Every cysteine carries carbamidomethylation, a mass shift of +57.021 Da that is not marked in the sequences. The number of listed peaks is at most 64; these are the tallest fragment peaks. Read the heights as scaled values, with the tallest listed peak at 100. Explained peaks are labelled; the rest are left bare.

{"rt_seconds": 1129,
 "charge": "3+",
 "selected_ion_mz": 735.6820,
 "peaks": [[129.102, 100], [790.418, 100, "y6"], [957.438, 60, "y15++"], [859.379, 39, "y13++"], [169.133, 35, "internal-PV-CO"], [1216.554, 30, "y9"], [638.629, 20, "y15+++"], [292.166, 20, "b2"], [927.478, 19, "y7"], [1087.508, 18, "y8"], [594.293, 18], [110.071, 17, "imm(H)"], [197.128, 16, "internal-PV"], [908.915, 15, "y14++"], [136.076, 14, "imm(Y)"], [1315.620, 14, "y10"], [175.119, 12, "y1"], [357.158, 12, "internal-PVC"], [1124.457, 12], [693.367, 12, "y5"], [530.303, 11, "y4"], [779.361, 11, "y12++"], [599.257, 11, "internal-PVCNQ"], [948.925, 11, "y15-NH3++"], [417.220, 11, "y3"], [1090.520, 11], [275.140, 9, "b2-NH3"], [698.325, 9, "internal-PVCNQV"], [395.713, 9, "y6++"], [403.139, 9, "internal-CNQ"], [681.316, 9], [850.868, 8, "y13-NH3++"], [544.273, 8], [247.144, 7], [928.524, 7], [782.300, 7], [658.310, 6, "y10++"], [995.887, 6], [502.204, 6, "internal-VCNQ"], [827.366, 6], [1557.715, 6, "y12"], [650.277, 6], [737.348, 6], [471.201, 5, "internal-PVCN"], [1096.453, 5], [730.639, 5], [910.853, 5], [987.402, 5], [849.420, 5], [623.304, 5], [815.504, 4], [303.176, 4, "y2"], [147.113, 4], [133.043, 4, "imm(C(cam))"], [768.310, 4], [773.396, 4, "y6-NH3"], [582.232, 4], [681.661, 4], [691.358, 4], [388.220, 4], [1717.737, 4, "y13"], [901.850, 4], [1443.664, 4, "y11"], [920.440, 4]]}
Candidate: YKPVCNQVECHPYLNQR
Conf.: very high, 99%
Elemental formula: C95H145N29O28S2 | Precursor mass error: -0.6 ppm | Matched intensity: 69% | Backbone bonds with an ion: 15 of 16 | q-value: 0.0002 | Precursor neutral mass: 2204.024 Da

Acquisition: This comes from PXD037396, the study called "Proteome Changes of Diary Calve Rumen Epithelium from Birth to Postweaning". organism=Bos taurus. Sample conditions: strain: Holstein; material: rumen epithelium. For digestion, trypsin was used. The instrument in this experiment was Q Exactive HF; ions were fragmented by HCD.